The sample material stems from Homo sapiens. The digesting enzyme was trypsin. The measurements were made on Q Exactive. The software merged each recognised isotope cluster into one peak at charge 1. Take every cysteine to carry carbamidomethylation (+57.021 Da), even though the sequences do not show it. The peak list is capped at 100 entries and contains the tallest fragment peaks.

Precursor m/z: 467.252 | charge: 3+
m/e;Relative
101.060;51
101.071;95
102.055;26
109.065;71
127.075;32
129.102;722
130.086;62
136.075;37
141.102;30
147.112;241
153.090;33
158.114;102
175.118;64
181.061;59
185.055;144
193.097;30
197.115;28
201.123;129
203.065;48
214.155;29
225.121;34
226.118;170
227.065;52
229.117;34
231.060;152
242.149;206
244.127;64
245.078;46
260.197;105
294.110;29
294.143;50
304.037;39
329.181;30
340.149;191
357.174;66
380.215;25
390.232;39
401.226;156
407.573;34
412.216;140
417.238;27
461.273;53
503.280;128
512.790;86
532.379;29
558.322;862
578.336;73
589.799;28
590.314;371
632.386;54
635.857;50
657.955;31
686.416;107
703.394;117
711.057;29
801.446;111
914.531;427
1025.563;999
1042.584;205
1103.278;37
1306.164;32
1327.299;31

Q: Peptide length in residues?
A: Its length is 13 residues.

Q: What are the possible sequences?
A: EDLQLDKPASGVK (confident)

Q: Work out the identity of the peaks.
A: y1+ at 147.112, y4+ at 390.232, y5+ at 461.273, y6+ at 558.322, y7+ at 686.416, y8+ at 801.446, y8++ at 401.226, y9+ at 914.531, y10+ at 1042.584, y11++ at 578.336, y12++ at 635.857, b2+ at 245.078, y1-H2O+ at 129.102, y1-NH3+ at 130.086, y10-NH3+ at 1025.563, y10-H2O++ at 512.790, b2-H2O+ at 227.065, b3-H2O+ at 340.149, a1+ at 102.055, internal DL-CO at 201.123, internal LQ-CO at 214.155, internal DL at 229.117, internal LQ at 242.149, internal DK at 244.127, internal DLQ at 357.174, internal DKPA at 412.216, immonium Q at 101.071

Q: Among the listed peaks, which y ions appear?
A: y1, y4, y5, y6, y7, y8, y9, y10, y11 and y12.

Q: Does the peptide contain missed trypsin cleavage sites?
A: None were missed.

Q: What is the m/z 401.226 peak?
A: mz=401.226; ion=y8++; description=the last 8 residues (DKPASGVK), charge 2+